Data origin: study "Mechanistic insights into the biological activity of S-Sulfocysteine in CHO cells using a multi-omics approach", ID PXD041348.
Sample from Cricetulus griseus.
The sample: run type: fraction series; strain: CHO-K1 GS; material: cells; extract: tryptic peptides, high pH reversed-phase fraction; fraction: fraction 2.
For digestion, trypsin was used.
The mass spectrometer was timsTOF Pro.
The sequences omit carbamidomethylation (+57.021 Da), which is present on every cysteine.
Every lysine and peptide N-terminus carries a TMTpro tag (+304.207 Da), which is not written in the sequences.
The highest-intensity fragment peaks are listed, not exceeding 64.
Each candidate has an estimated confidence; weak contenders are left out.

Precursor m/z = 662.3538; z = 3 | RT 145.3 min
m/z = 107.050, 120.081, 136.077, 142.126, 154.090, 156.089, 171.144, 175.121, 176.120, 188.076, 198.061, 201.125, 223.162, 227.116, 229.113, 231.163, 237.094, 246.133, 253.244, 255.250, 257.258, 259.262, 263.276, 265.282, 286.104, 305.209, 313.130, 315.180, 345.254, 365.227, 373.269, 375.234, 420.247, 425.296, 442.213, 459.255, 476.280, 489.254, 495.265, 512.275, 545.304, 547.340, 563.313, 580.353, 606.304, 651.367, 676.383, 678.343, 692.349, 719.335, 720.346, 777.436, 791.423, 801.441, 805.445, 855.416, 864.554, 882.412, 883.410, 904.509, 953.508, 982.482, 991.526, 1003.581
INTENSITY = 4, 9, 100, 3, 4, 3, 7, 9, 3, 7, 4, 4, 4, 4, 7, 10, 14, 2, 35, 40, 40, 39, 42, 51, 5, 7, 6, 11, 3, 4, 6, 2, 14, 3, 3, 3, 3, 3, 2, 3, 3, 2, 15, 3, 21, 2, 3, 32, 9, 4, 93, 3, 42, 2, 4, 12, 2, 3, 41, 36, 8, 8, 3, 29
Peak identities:
136.077 imm Y
720.346 b4+
791.423 y7+
883.410 b5+
904.509 y8+
678.343 y6+
1003.581 y9+
606.304 b3+
563.313 y5+
855.416 a5+
175.121 y1+
692.349 a4+
982.482 b6+
201.125 int LS
476.280 y4+
545.304 y5-H2O+
459.255 b2-H2O+
375.234 y3+
Candidate: DGENYVVLLDSTLSR
Certainty: 0.99
Other contenders: none
Monoisotopic mass: 1984.0438 Da
Precursor error: -2.1 ppm
Cleavages seen: 11 of 14
Precursor neutral mass: 1984.040 Da